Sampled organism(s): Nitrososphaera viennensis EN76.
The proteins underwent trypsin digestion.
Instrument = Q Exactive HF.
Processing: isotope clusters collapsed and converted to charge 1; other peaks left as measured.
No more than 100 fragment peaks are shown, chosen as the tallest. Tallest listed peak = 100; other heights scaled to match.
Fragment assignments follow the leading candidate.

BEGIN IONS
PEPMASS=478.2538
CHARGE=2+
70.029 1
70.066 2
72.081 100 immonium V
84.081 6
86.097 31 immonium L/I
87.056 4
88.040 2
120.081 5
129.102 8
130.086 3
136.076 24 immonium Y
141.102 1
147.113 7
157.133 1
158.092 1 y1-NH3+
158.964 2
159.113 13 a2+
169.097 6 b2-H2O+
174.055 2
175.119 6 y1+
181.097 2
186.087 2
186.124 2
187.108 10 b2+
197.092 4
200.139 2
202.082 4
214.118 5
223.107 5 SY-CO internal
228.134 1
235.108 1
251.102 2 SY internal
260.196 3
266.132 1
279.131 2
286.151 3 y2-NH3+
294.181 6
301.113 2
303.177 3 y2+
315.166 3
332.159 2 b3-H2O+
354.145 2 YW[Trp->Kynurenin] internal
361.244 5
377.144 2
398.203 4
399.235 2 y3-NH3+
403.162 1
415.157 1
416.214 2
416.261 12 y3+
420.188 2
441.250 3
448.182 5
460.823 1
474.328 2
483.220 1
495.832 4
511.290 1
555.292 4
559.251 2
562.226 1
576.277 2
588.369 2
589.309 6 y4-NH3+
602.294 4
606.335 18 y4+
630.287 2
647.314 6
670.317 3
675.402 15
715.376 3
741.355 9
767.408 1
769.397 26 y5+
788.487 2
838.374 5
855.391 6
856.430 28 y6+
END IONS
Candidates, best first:
* VSYW[Trp->Kynurenin]LQR: 90%
Chemical formula: C44H66N12O12 | Theoretical neutral mass: 954.4923 Da | Precursor mass error: +0.8 ppm | Share of listed intensity explained: 62% | Cleavages seen: 6 of 6 | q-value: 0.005 | Source protein: Putative succinate dehydrogenase/fumarate reductase (sdhC, A0A060HLL6) | Location: 28-34 | Protein's organism: Nitrososphaera viennensis | Order not fixed by the main ion series: none